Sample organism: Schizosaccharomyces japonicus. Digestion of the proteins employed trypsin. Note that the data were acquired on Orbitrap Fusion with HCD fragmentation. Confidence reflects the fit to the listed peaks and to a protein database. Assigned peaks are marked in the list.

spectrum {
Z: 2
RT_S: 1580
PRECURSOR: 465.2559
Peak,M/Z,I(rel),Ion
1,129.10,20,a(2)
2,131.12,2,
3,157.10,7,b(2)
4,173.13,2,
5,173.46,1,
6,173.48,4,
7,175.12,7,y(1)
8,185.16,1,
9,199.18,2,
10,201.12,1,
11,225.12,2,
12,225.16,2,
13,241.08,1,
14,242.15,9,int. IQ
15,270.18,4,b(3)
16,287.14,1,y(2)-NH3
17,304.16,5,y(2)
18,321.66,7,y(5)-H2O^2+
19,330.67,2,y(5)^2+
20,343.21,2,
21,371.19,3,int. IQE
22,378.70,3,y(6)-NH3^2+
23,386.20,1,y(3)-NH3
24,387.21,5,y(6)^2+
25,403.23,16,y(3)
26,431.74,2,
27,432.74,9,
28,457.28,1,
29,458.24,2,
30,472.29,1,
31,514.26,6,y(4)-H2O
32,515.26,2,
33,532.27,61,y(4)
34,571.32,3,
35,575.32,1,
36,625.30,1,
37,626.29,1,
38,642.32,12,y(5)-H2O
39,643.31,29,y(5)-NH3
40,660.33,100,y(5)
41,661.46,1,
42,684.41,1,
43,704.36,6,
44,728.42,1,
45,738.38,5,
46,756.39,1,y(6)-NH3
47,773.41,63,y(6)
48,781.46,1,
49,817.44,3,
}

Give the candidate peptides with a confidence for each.
GVIQEVER [0.99]

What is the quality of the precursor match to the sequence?
That is an error of -0.6 ppm, since the calculated m/z is 465.2562.

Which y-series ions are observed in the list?
y1, y2, y3, y4, y5 and y6.

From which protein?
40S ribosomal protein S25 (rps25, B6K7G2), residues 67 to 74.

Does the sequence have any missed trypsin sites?
None.